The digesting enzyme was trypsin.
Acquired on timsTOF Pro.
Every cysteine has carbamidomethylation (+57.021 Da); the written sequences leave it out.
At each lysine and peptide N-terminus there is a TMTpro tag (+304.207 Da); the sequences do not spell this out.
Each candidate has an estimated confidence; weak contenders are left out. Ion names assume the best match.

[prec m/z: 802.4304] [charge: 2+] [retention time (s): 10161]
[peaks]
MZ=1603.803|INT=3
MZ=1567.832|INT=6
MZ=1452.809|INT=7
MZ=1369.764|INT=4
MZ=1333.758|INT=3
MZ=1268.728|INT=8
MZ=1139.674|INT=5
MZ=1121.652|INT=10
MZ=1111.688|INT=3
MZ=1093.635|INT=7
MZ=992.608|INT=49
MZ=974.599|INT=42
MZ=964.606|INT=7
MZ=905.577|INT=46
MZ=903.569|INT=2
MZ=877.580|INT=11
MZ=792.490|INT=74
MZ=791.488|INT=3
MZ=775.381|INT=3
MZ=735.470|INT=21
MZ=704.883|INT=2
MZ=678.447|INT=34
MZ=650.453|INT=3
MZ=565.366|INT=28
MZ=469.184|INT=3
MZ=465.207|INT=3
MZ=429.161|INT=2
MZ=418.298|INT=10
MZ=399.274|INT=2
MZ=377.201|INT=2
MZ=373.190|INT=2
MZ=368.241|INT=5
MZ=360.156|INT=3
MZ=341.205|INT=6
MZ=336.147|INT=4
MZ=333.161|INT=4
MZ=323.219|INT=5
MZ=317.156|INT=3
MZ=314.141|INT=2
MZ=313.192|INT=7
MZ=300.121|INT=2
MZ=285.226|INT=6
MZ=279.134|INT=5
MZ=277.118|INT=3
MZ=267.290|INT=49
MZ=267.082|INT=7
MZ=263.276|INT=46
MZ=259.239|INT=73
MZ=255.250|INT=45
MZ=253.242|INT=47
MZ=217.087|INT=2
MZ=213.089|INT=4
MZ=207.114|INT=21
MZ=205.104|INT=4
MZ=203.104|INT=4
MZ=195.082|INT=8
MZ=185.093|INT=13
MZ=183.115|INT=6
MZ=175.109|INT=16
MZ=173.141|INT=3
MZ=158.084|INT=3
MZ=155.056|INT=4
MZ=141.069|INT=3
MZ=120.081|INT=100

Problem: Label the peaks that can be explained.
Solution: b1 +L at 418.30 | b2 +F at 565.37 | b3 +I at 678.45 | b4 +G at 735.47 | b5 +G at 792.49 | b6 +L at 905.58 | b7 +S at 992.61 | b8 +F at 1139.67 | b9 +E at 1268.73 | b10 +T at 1369.76 | b7-18 at 974.60 | b11-18 at 1452.81 | a3 at 650.45 | a6 at 877.58 | a7 at 964.61 | a8 at 1111.69 | internal-TT-28 at 175.11 | internal-TT-18 at 185.09 | internal-TT at 203.10 | internal-FE at 277.12 | F immonium at 120.08

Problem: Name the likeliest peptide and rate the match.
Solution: LFIGGLSFETTD, very high, 99%

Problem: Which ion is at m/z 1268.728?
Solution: Identity of m/z 1268.728: b9 - the first 9 residues (LFIGGLSFE), charge 1+.